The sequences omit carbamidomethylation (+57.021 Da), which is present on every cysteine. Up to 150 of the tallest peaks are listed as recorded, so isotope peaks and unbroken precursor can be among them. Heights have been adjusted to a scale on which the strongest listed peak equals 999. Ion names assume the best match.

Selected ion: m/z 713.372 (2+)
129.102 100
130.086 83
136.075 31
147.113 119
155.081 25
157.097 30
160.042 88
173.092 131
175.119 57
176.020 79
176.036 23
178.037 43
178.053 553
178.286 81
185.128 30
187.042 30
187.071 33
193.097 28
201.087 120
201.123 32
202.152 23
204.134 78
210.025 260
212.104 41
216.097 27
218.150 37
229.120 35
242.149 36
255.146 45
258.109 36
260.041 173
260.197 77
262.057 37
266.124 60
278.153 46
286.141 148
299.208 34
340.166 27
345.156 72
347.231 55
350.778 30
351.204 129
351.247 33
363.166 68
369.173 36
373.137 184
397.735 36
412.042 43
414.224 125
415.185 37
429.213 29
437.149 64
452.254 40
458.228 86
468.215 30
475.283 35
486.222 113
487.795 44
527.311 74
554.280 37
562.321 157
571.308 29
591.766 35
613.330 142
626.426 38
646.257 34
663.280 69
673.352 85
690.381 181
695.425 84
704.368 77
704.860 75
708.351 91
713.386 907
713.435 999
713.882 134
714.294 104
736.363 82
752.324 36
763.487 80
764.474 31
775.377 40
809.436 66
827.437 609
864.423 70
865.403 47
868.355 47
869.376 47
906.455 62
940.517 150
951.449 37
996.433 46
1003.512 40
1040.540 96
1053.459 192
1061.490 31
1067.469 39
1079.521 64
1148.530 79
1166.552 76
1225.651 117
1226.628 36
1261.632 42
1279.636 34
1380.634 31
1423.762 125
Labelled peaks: 147.113 is y1+; 260.197 is y2+; 347.231 is y3+; 475.283 is y4+; 562.321 is y5+; 690.381 is y6+; 827.437 is y7+; 414.224 is y7++; 940.517 is y8+; 527.311 is y9++; 1225.651 is y11+; 613.330 is y11++; 201.087 is b2+; 258.109 is b3+; 373.137 is b4+; 486.222 is b5+; 736.363 is b7+; 864.423 is b8+; 951.449 is b9+; 1079.521 is b10+; 1166.552 is b11+; 1279.636 is b12+; 129.102 is y1-H2O+; 130.086 is y1-NH3+; 673.352 is y6-NH3+; 809.436 is y7-H2O+; 468.215 is b5-H2O+; 1061.490 is b10-H2O+; 1148.530 is b11-H2O+; 1261.632 is b12-H2O+; 173.092 is a2+; 458.228 is a5+; 704.368 is prec-H2O++; 704.860 is prec-NH3++; 187.071 is int. EG; 201.123 is int. SL; 216.097 is int. QS; 229.120 is int. DL; 266.124 is int. HQ; 286.141 is int. GDL; 415.185 is int. EGDL
Peptide: AEGDLIHQSQSLK, confident
Modifications: none
Elemental formula: C60H100N18O22
Calculated monoisotopic mass: 1424.7260 Da
Intensity explained: 39%
From protein: Tripartite motif-containing protein 6 (Trim6, Q8BGE7)
Location: 219-231
Taxon: Mus musculus
Measured neutral mass: 1424.729 Da
Residues whose order the peaks leave open: A1-E2

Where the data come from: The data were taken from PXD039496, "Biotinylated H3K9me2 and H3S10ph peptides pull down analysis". The analysed material came from Mus musculus. Experimental condition: strain: EGFP-SSC cell line; material: spermatogonial stem cell lysate; time: 48 h differentiation co-culture; extract: biotin-streptavidin peptide pull-down, on-bead digest. The proteins were cleaved with trypsin. Spectra were acquired on Orbitrap Fusion Lumos. Fragment m/z values are singly charged equivalents where a charge could be assigned, and as recorded otherwise.